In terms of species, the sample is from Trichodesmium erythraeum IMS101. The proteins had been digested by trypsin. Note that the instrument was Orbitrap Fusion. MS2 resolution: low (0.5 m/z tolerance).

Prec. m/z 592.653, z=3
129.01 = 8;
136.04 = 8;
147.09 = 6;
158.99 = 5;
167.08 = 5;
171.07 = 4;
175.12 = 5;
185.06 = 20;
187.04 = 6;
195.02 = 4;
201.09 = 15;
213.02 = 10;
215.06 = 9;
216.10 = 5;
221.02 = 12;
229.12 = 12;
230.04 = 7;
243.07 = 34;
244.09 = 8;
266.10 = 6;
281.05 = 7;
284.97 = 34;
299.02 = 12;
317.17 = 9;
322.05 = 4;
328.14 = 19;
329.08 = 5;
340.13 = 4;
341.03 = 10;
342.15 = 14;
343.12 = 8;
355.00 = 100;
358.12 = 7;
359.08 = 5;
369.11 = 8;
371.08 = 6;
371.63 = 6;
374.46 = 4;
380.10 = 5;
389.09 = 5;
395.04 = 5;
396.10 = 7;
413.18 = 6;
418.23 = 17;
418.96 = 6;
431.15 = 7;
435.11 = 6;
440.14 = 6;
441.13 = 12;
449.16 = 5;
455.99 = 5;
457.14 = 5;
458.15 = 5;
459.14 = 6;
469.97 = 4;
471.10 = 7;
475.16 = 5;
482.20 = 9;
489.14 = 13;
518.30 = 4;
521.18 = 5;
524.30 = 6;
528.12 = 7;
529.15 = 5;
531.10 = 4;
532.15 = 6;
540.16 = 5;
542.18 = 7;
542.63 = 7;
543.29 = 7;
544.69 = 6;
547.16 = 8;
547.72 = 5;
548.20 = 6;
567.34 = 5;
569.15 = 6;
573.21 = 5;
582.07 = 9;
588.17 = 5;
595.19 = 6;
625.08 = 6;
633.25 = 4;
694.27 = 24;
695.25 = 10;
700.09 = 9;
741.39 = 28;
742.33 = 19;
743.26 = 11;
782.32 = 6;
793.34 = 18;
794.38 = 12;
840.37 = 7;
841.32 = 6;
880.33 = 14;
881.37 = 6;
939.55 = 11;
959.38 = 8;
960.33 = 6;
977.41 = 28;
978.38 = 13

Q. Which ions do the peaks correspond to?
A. 147.09 [y1 +K], 317.17 [y3 +GI], 418.23 [y4 +T], 547.16 [y5 +E], 694.27 [y6 +F], 793.34 [y7 +V], 880.33 [y8 +S], 977.41 [y9 +P], 489.14 [y9++], 213.02 [b2 +LV], 328.14 [b3 +D], 441.13 [b4 +L], 129.01 [y1-H2O], 243.07 [y2-NH3], 299.02 [y3-H2O], 195.02 [b2-H2O], 185.06 [a2], 695.25 [y6 13C], 794.38 [y7 13C], 881.37 [y8 13C], 978.38 [y9 13C]

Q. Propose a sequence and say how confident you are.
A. LVDLETQPSVFETGIK (prob. 0.99)

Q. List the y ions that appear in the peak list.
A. y1, y3, y4, y5, y6, y7, y8 and y9.

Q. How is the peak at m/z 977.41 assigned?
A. m/z 977.41 = y9; the last 9 residues (PSVFETGIK), charge 1+.